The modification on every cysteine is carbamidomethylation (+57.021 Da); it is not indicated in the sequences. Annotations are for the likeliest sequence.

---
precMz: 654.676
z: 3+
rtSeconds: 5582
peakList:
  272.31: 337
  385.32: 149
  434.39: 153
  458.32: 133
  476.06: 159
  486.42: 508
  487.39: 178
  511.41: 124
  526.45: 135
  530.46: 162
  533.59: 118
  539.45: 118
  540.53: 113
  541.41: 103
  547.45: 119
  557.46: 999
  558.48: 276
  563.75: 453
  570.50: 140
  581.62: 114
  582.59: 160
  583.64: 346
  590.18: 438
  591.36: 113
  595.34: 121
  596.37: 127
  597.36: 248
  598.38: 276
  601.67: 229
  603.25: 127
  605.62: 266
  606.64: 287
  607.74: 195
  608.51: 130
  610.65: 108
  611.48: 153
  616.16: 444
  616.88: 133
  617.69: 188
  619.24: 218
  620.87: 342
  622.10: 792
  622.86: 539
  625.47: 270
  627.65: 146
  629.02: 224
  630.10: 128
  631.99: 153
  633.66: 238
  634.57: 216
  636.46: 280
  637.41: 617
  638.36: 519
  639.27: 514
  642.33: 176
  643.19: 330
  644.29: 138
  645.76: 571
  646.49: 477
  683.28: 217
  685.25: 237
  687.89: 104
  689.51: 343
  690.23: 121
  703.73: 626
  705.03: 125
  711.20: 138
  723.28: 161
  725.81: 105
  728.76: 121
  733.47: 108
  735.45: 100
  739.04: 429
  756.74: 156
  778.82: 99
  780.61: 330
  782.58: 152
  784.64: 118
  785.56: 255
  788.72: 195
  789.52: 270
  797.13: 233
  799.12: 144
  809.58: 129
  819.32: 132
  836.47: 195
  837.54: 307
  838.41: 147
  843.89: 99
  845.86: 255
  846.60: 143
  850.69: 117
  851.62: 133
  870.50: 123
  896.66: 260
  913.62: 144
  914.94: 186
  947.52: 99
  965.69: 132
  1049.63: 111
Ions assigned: 272.31 -> y2 | 385.32 -> y3 | 486.42 -> y4 | 557.46 -> y5 | 784.64 -> y7 | 913.62 -> y8 | 563.75 -> y11++ | 595.34 -> b5 | 723.28 -> b6 | 836.47 -> b7 | 476.06 -> b9++ | 1049.63 -> b10 | 590.18 -> b11++ | 703.73 -> b13++ | 739.04 -> b14++ | 797.13 -> b16-H3PO4++ | 789.52 -> b15++ or y15-H2O++ | 622.10 -> parent-H3PO4+++ | 487.39 -> y4 13C | 558.48 -> y5 13C
Best hit: AKS(ph)DLQLGGVENLATLPR (confidence 0.99)
Modifications: phosphorylation on S3 | Chemical formula: C81H141N24O30P | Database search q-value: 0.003 | Protein match: [F-actin]-monooxygenase MICAL2 (Mical2, Q8BML1) | Position in protein: 810-827 | Neutral mass: 1961.006 Da | Order not fixed by the main ion series: A1-L5, N12-L13, P17-R18

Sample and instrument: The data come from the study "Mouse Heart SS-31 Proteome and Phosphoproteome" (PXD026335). The analysed material came from Mus musculus. Hearts ground in liquid nitrogen, lysed in 8 M urea, reduced, alkylated and trypsin-digested, then desalted on tC18. Phosphopeptides enriched by Fe-IMAC; nanoLC C18 90 min gradient on an Orbitrap Velos, top-20 CID data-dependent acquisition. Recorded for this sample: material: heart; extract: phosphopeptide enrichment (Fe-IMAC); method: LTQ Orbitrap Velos, CID ion trap MS/MS. Proteins were subjected to digestion with trypsin. Dissociation method: CID. Fragment masses are of low resolution, good to about 0.5 m/z.